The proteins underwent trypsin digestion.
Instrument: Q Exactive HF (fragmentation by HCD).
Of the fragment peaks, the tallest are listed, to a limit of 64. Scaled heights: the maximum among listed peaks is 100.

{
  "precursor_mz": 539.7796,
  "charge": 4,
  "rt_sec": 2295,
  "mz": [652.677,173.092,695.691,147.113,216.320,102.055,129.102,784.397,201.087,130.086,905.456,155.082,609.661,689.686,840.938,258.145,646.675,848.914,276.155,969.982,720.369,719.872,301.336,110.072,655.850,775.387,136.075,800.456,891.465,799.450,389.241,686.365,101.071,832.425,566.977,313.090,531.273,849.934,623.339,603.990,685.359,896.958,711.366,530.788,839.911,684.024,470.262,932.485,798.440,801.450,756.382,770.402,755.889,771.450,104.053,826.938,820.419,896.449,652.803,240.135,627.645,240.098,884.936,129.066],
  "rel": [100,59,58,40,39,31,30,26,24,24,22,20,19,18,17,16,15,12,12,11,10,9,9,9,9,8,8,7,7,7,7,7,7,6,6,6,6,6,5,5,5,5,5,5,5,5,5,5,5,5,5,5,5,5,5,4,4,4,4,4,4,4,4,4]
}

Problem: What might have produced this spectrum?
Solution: AEEQAVRQRELAEQELEK, secure

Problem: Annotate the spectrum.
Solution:
m/z 101.071: immonium Q
m/z 102.055: immonium E
m/z 129.102: y1-H2O
m/z 130.086: y1-NH3
m/z 147.113: y1
m/z 173.092: a2
m/z 201.087: b2
m/z 258.145: y2-H2O
m/z 276.155: y2
m/z 389.241: y3
m/z 566.977: y14 3+
m/z 609.661: y15 3+
m/z 627.645: b16 3+
m/z 652.677: y16 3+
m/z 655.850: b11 2+
m/z 695.691: y17 3+
m/z 755.889: b13 2+
m/z 775.387: y6
m/z 784.397: b7

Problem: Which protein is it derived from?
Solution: Plectin (Plec, Q9QXS1), residues 1824 to 1841.

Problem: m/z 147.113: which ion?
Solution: At m/z 147.113: y1, corresponding to the last residue (K), charge 1+.